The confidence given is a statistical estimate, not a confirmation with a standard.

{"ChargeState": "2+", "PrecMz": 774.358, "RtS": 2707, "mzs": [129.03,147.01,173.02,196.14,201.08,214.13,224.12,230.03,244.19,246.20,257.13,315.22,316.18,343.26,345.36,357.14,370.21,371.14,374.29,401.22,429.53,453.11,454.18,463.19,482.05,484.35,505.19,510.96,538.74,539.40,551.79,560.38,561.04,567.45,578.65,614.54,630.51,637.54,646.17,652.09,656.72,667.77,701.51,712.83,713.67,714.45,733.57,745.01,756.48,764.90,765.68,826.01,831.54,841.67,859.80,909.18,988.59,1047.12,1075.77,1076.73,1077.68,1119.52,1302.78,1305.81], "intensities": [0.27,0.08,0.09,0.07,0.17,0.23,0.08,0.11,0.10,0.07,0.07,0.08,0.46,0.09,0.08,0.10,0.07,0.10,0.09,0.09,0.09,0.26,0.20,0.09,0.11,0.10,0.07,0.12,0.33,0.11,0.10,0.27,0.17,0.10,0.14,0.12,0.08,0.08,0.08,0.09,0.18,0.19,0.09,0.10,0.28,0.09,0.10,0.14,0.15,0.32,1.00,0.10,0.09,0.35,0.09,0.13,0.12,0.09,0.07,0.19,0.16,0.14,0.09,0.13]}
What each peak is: y1 at 147.01, a2 at 173.02, b2 at 201.08, y2 at 244.19, b3 at 316.18, y3 at 345.36, a4 at 401.22, b4 at 429.53, b5 at 560.38, y7 at 713.67, precursor-H2O^2 at 765.68, y9 at 841.67, y10 at 988.59, y11 at 1119.52
Top candidate: AEDLMM(+15.99)GAPAEATPK
Match confidence: 95%
Other possibilities: none
Modified residues: oxidation on M6; Formula: C64H106N16O24S2; Cleavages seen: 9 of 14; Taxon: Methylorubrum extorquens; Observed mass: 1546.701 Da

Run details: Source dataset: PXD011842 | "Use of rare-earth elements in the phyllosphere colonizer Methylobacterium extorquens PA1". Sample organism: Methylorubrum extorquens PA1. Sample details: strain: PA1; material: bacterial cells. Protein digestion was performed with trypsin. Measured on Orbitrap Fusion (HCD). Low-resolution MS/MS; allow 0.5 m/z on fragment masses.